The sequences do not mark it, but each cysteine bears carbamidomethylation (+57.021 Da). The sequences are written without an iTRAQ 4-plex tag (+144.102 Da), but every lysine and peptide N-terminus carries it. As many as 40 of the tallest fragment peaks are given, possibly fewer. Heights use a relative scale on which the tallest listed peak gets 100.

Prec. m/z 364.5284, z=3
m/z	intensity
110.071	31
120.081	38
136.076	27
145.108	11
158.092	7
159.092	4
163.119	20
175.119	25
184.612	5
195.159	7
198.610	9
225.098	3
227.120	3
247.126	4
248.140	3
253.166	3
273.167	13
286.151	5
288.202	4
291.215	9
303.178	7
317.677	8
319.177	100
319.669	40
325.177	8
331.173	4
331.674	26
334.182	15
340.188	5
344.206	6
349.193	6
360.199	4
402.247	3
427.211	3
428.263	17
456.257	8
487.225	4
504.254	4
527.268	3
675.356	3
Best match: QAFPNTNR
Probability correct: 95%
Close rivals: none
Theoretical neutral mass: 1090.5641 Da; Explained intensity: 21%; Bonds covered: 4 of 7; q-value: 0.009; Protein's organism: Mus musculus; Measured neutral mass: 1090.563 Da
Fragment ions: 120.081 [immonium F], 145.108 [intact tag], 158.092 [y1-NH3], 175.119 [y1], 273.167 [b1], 344.206 [b2], 487.225 [y4-NH3], 504.254 [y4]

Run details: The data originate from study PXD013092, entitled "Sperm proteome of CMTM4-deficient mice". This sample is of Mus musculus origin. The sample: material: sperm; itraq mix: Cmtm4 knockout and wild type. The sample was digested using trypsin. The measurements were made on Q Exactive.